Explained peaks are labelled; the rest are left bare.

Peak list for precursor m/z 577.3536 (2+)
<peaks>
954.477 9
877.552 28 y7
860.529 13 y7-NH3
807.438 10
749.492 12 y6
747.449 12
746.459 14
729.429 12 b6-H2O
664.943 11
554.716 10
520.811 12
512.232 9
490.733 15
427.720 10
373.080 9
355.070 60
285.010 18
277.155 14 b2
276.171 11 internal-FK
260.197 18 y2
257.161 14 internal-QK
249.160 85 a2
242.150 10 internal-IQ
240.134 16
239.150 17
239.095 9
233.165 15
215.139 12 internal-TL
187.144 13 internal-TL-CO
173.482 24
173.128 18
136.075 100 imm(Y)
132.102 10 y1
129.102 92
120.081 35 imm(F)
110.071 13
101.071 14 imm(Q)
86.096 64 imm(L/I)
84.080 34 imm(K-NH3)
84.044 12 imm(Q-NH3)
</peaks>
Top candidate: YIQKTLFKI - 0.99
Modifications: none | Error: +1.7 ppm | Share of listed intensity explained: 56% | Bond coverage: 4 of 8 | Organism: Homo sapiens

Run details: Species: Homo sapiens. Sample conditions: run type: fraction series; strain: SK-N-MC expressing HLA-A*02:01; material: cells; health: Ewing sarcoma; treatment: interferon gamma; dose: 100 IU/mL; time: 24 h; extract: HLA class I peptides (bb7.2 immunoprecipitation); fraction: 5. Data were acquired on peptides that had not been treated with a protease. Instrument: Orbitrap Fusion (fragmentation by HCD).